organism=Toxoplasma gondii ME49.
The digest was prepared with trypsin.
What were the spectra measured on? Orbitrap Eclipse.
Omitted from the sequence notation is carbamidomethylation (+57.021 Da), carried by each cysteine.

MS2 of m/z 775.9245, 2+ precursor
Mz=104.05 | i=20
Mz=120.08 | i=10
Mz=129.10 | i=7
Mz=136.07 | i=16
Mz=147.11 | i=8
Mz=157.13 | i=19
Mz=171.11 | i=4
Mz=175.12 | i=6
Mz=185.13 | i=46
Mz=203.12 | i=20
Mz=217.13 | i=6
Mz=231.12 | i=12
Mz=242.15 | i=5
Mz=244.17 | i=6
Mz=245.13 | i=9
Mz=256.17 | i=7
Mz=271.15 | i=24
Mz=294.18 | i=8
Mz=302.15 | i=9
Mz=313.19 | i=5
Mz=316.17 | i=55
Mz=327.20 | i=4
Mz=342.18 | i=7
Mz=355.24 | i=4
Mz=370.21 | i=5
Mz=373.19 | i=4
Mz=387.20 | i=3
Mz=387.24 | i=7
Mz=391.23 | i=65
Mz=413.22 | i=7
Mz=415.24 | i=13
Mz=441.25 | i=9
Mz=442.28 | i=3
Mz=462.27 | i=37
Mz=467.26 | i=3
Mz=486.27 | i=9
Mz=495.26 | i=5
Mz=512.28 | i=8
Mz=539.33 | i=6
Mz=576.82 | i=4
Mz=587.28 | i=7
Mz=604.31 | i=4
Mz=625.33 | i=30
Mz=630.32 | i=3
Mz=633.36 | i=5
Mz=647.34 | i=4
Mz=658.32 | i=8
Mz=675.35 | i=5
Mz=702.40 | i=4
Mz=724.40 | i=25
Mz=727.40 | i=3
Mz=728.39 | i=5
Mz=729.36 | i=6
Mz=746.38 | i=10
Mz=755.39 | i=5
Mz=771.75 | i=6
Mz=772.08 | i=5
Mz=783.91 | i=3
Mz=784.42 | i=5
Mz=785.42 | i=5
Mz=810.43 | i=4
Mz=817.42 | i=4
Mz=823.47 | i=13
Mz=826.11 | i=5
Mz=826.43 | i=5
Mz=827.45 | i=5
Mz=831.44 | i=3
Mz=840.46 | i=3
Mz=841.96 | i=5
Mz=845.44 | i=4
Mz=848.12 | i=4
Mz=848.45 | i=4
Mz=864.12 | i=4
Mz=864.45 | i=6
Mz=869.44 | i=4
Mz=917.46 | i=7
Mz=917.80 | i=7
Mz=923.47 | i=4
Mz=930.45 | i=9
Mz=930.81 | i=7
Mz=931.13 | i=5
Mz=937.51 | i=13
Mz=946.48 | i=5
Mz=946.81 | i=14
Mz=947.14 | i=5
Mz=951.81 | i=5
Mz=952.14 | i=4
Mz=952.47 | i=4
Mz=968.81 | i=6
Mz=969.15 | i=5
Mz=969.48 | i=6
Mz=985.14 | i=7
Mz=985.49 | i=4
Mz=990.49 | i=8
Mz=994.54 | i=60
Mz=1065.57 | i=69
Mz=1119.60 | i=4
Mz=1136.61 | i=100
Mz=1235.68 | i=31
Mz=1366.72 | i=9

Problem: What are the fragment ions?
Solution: 147.11 = y1, 294.18 = y2, 391.23 = y3, 462.27 = y4, 625.33 = y5, 724.40 = y6, 823.47 = y7, 937.51 = y8, 994.54 = y9, 1065.57 = y10, 1136.61 = y11, 1235.68 = y12, 1366.72 = y13, 185.13 = b2, 316.17 = b3, 415.24 = b4, 486.27 = b5, 827.45 = b9, 129.10 = y1-H2O, 675.35 = y13-NH3++, 810.43 = b9-NH3, 157.13 = a2, 387.24 = a4, 171.11 = int(VA), 203.12 = int(MV-CO), 217.13 = int(PF-CO), 231.12 = int(MV), 242.15 = int(VAA), 245.13 = int(PF), 302.15 = int(MVA), 313.19 = int(NVV), 104.05 = imm M, 120.08 = imm F, 136.07 = imm Y

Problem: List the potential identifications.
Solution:
* ALMVAAGNVVYAPFK, probability 0.99

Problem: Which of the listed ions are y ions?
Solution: y1, y2, y3, y4, y5, y6, y7, y8, y9, y10, y11, y12 and y13.